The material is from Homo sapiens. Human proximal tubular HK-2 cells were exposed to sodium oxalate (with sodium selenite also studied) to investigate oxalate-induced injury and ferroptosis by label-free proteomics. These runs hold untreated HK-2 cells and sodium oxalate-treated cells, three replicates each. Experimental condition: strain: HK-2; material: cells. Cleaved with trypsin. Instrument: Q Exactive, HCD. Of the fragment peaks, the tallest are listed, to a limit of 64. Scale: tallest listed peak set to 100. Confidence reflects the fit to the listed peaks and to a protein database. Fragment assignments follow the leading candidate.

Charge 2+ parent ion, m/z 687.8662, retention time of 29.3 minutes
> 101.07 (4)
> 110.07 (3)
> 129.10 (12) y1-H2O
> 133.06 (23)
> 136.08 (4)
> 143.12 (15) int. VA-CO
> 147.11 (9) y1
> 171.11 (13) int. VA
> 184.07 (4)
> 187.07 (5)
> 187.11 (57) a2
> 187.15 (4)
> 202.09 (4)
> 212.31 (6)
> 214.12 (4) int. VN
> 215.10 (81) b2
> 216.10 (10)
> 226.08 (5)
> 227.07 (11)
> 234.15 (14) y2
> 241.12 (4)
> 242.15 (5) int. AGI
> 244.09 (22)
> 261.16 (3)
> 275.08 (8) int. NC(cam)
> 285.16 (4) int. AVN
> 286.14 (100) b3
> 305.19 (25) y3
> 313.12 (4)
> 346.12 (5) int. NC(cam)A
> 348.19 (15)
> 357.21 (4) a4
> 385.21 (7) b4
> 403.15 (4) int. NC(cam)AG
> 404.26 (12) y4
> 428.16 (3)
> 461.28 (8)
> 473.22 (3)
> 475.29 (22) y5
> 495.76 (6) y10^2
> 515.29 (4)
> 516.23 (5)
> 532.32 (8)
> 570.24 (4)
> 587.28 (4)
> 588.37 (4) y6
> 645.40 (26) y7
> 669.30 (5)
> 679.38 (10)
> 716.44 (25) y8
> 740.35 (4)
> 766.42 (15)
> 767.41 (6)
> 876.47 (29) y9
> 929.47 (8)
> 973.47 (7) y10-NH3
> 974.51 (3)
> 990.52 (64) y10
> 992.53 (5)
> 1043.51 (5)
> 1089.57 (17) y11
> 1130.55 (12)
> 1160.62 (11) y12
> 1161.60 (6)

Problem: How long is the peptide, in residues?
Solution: Number of residues: 14.

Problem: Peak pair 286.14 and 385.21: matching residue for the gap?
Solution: A gap of 99.07 fits valine (V), residue mass 99.07.

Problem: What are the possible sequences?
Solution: DVAVNC(cam)AGIAVASK
Probability correct: 99%

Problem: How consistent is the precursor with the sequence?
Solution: The computed m/z is 687.8559; the error is therefore +14.9 ppm.

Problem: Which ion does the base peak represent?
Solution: The ion observed at m/z 286.14 is b3. It represents the first 3 residues (DVA), charge 1+.